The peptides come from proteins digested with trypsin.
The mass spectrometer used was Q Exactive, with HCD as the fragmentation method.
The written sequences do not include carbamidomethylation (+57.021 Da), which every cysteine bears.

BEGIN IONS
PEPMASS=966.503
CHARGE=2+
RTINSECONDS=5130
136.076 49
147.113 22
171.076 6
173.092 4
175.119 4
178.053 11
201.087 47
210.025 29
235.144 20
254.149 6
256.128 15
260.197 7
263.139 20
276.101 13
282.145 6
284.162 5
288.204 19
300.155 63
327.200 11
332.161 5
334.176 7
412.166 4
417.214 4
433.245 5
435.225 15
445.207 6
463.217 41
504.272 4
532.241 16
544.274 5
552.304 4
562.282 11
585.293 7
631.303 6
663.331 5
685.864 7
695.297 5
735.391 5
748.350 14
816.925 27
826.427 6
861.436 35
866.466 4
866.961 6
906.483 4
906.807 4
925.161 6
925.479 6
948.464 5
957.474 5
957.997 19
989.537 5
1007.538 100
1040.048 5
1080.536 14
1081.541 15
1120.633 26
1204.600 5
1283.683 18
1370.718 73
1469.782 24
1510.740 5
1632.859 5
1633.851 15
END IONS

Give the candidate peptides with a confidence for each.
EAVYVSYLPTKEEYIK
Confidence: 99%

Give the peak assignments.
147.11  y1
260.20  y2
552.30  y4
1007.54  y8
504.27  y8(2+)
1120.63  y9
1283.68  y10
1370.72  y11
685.86  y11(2+)
1469.78  y12
735.39  y12(2+)
1632.86  y13
816.93  y13(2+)
866.47  y14(2+)
201.09  b2
300.16  b3
463.22  b4
562.28  b5
925.48  b8
663.33  y5-H2O
989.54  y8-H2O
282.15  b3-H2O
445.21  b4-H2O
544.27  b5-H2O
631.30  b6-H2O
173.09  a2
435.23  a4
958.00  parent-NH3(2+)
235.14  internal-VY-CO
263.14  internal-VY
327.20  internal-PTK
334.18  internal-AVY
433.25  internal-AVYV
748.35  internal-PTKEEY
136.08  imm(Y)
866.96  y14(2+) isotope